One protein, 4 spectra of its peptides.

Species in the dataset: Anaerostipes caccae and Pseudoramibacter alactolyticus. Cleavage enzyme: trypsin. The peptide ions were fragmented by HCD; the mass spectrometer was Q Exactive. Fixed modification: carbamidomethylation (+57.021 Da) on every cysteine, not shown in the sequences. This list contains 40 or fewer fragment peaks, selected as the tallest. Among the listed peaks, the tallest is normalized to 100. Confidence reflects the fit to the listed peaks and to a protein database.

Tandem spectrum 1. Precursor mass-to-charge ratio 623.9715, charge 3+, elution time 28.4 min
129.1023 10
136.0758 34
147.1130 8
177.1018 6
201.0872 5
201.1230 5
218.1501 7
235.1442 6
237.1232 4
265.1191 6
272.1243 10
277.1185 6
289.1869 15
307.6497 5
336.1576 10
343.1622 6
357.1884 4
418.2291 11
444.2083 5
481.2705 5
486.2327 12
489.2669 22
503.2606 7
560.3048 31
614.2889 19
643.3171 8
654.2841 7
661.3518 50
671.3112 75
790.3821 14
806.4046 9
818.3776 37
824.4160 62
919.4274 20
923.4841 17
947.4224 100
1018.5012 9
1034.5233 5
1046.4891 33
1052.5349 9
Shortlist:
  RAEEQGFEVYTAAEAAK (0.99)
Peak annotations:
  947.42 b8
  671.31 b6
  824.42 y8
  661.35 y7
  818.38 b7
  136.08 immonium Y
  1046.49 b9
  560.30 y6
  489.27 y5
  919.43 a8
  614.29 b5
  923.48 y9
  289.19 y3
  790.38 a7
  486.23 b4
  418.23 y4
  129.10 y1-H2O
  272.12 int AAE
  336.16 b6(2+)
  1052.53 y10
  806.40 y8-H2O
  1018.50 a9
  643.32 a6
  147.11 y1
  654.28 b6-NH3
  218.15 y2
  277.12 int FE
  343.16 int AAEA
  265.12 int YT
  201.09 int AE
  307.65 b5(2+)
  201.12 y2-NH3
  1034.52 y10-H2O
  237.12 int YT-CO
  357.19 b3

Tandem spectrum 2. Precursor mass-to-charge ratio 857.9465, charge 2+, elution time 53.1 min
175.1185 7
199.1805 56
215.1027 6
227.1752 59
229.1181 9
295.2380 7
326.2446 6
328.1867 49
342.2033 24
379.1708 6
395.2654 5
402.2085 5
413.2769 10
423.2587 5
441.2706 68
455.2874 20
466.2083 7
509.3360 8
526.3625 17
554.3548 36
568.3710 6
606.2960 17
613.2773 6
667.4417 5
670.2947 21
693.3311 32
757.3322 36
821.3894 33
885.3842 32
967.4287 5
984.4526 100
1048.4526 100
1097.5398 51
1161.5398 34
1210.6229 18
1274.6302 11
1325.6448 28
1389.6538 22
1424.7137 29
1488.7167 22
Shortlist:
  LIVDLIYQSGFSGM[+15.9949]R (0.99)
Peak annotations:
  984.45 y9-CH4SO
  1048.45 y9
  441.27 b4
  227.18 b2
  199.18 a2
  1097.54 y10-CH4SO
  328.19 int IVD
  554.35 b5
  757.33 y7
  1161.54 y10
  821.39 y8-CH4SO
  693.33 y7-CH4SO
  885.38 y8
  1424.71 y13-CH4SO
  1325.64 y12-CH4SO
  342.20 int DLI
  1389.65 y12
  1488.72 y13
  670.29 y6
  1210.62 y11-CH4SO
  526.36 a5
  606.30 y6-CH4SO
  1274.63 y11
  413.28 a4
  229.12 int DL
  466.21 y4
  175.12 y1
  215.10 int VD
  613.28 y5
  379.17 y3
  326.24 b3
  402.21 y4-CH4SO
  667.44 b6
  423.26 b4-H2O

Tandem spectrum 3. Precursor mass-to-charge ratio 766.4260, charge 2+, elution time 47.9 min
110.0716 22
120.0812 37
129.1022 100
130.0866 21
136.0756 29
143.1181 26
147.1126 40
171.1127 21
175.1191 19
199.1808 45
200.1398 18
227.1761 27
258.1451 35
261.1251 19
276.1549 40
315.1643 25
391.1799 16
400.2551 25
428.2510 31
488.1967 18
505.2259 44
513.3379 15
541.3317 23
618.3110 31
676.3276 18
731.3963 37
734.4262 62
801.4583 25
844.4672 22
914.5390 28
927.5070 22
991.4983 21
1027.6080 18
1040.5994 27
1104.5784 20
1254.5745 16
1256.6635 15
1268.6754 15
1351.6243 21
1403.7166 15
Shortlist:
  KADIIM[+15.9949]ILINDEK (0.99)
Peak annotations:
  129.10 y1-H2O
  734.43 parent-CH4SO(2+)
  199.18 int II-CO
  505.23 y4
  276.15 y2
  147.11 y1
  731.40 y6
  258.15 y2-H2O
  618.31 y5
  428.25 b4
  914.54 b8
  227.18 int II
  1040.60 y9-CH4SO
  315.16 b3
  400.26 a4
  801.46 b7
  541.33 b5
  927.51 y8-CH4SO
  844.47 y7
  991.50 y8
  130.09 y1-NH3
  1104.58 y9
  261.13 int IM[+15.9949]
  488.20 y4-NH3
  200.14 b2
  1027.61 b9
  391.18 y3
  513.34 a5

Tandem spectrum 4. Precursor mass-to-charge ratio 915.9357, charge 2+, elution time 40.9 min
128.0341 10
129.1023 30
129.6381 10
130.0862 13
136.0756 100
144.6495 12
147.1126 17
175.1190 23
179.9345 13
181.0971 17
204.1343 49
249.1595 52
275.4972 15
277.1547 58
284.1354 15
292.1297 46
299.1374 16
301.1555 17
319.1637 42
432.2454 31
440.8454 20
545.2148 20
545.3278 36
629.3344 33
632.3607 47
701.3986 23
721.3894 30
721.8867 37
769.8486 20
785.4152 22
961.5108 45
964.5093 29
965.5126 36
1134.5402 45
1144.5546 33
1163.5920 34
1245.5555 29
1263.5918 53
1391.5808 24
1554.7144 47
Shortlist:
  IYYQEDCNLSLLDGK (0.99)
Peak annotations:
  136.08 immonium Y
  277.15 b2
  1263.59 y11
  249.16 a2
  204.13 y2
  632.36 y6
  1554.71 y13
  292.13 int YQ
  1134.54 y10
  319.16 y3
  545.33 y5
  432.25 y4
  129.10 y1-H2O
  147.11 y1
  301.16 y3-H2O
  130.09 y1-NH3

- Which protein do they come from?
  Ketol-acid reductoisomerase (NADP(+)) (ilvC, B0MCX7, Anaerostipes caccae).

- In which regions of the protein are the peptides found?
  IYYQEDCNLSLLDGK (9-23), RAEEQGFEVYTAAEAAK (61-77), KADIIMILINDEK (78-90), LIVDLIYQSGFSGMR (239-253).

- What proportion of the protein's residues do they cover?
  That is 60 of 343 residues, so 17%.